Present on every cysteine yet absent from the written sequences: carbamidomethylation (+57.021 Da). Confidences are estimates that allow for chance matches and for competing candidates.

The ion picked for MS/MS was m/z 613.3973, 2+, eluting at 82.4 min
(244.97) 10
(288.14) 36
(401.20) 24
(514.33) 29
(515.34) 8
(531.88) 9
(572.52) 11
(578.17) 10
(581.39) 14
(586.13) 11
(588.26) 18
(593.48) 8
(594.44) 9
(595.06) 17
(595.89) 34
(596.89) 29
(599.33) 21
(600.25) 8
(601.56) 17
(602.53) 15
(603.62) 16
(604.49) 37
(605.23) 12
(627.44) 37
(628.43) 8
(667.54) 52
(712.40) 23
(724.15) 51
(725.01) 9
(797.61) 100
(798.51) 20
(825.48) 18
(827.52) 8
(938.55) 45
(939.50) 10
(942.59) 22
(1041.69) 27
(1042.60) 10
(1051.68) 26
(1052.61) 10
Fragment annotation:
288.14 y2+
401.20 y3+
514.33 y4+
627.44 y5+
827.52 y7+
942.59 y8+
1041.69 y9+
599.33 b6+
712.40 b7+
825.48 b8+
938.55 b9+
1051.68 b10+
581.39 b6-H2O+
604.49 precursor-H2O++
515.34 y4+ isotope
600.25 b6+ isotope
628.43 y5+ isotope
939.50 b9+ isotope
1042.60 y9+ isotope
1052.61 b10+ isotope
Best hit: AIVDSIIILIR, almost certain
PTMs: none
Precursor error: -0.4 ppm
Intensity explained: 48%
Backbone bonds with an ion: 8 of 10
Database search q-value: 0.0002
Residues whose order the peaks leave open: A1-I2, S5-I6

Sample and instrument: Proteins were subjected to digestion with trypsin. Ion dissociation was performed by CID. The fragment scans are low resolution (about ±0.5 m/z).